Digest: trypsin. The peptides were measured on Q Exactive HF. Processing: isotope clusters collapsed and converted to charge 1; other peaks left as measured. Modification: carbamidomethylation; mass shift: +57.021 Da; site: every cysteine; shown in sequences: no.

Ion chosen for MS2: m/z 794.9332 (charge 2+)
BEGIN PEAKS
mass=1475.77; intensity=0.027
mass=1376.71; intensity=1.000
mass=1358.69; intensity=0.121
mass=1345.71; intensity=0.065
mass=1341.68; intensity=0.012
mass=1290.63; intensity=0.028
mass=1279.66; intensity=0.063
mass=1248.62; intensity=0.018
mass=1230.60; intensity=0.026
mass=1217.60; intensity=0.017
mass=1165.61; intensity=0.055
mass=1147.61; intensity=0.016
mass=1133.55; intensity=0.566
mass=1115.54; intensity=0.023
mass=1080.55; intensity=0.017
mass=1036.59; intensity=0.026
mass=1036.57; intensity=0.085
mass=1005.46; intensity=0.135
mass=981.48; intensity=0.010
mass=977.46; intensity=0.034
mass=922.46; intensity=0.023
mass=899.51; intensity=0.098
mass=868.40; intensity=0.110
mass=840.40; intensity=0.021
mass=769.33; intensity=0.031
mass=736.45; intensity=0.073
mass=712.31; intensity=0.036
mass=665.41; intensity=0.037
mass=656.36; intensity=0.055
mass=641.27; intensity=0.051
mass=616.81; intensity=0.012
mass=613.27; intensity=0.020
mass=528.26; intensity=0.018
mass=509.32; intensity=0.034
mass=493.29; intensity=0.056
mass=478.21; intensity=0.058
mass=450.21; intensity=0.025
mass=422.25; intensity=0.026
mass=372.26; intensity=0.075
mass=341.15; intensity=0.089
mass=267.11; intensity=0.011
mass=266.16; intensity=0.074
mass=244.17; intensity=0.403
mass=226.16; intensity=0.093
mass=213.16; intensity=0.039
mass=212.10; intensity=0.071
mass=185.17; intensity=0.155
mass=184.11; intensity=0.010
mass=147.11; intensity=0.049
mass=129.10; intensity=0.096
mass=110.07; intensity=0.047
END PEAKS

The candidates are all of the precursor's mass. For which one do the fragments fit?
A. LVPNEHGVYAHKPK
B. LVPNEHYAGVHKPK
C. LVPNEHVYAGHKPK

(B)

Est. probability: 99%
Ions assigned:
- 110.07: immonium H
- 129.10: y1-H2O
- 147.11: y1
- 184.11: internal PN-CO
- 185.17: a2
- 212.10: internal PN
- 213.16: b2
- 226.16: y2-H2O
- 244.17: y2
- 266.16: internal HK
- 267.11: internal EH
- 341.15: internal PNE
- 372.26: y3
- 422.25: internal GVHK
- 478.21: internal PNEH
- 509.32: y4
- 641.27: internal PNEHY
- 665.41: y6
- 712.31: internal PNEHYA
- 736.45: y7
- 899.51: y8
- 981.48: b9
- 1036.57: y9
- 1080.55: b10
- 1147.61: y10-H2O
- 1165.61: y10
- 1217.60: b11
- 1279.66: y11
- 1345.71: b12
- 1358.69: y12-H2O
- 1376.71: y12
- 1475.77: y13